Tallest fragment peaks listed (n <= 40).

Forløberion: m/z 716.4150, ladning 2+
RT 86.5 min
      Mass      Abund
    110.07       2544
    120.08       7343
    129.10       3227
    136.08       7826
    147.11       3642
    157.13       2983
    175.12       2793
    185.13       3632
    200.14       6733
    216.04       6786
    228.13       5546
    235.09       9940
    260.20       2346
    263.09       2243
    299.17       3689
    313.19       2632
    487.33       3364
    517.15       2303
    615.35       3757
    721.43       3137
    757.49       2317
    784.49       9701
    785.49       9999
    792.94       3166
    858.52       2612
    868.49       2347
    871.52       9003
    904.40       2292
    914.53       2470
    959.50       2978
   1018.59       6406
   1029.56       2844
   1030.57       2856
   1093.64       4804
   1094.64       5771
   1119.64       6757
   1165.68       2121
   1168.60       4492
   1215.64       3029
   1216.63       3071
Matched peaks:
mz,ion
120.08,immonium F
129.10,y1-H2O
147.11,y1
157.13,a2
185.13,b2
260.20,y2
313.19,b3
487.33,y4
615.35,y11-H2O++
784.49,y7
871.52,y8
1018.59,y9
1119.64,y10
Call: LAQTFSPSINILK
Reliability: confident
Modifications: none; Molecular formula: C66H110N16O19; Mass error: +1.5 ppm; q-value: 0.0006; Precursor neutral mass: 1430.815 Da; Stretches of unproven order: L1-A2, P7-I9, N10-I11

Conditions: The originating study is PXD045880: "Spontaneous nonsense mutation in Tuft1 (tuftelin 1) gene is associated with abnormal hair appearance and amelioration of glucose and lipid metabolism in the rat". Biological source: Rattus norvegicus. Experimental condition: strain: BXH6 recombinant inbred; material: liver; genotype: Tuft1 nonsense mutant. Proteins were subjected to digestion with trypsin. Note that the data were acquired on Orbitrap Exploris 480 with HCD fragmentation.